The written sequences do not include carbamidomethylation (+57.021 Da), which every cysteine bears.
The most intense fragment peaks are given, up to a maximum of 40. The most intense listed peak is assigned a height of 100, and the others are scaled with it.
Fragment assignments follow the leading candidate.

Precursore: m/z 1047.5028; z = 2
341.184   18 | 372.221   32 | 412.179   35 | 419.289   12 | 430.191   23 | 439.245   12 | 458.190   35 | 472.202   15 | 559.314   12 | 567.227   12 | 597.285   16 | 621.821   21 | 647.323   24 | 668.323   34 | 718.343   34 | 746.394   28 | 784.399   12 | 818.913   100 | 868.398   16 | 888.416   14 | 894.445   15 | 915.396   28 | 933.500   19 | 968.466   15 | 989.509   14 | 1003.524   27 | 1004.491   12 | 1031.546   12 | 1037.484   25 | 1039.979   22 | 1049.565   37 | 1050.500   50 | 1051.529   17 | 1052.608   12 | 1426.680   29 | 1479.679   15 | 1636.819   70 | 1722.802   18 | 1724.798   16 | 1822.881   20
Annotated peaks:
- y3 +PQK, 372.221
- y13, 1426.680
- y15 +PI, 1636.819
- y15++, 818.913
- b5, 458.190
- b7 +PI, 668.323
- a5, 430.191
Peptide candidates:
1. EGN(deam)GVPIGSYEFDTAALPQK	0.45
Observed mass: 2092.991 Da

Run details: The biological source of the sample is Arabidopsis thaliana. Experimental condition: extract: IgG bead affinity purification, in-gel tryptic digest. The proteins were cleaved with trypsin. The experiment used maXis as its mass spectrometer.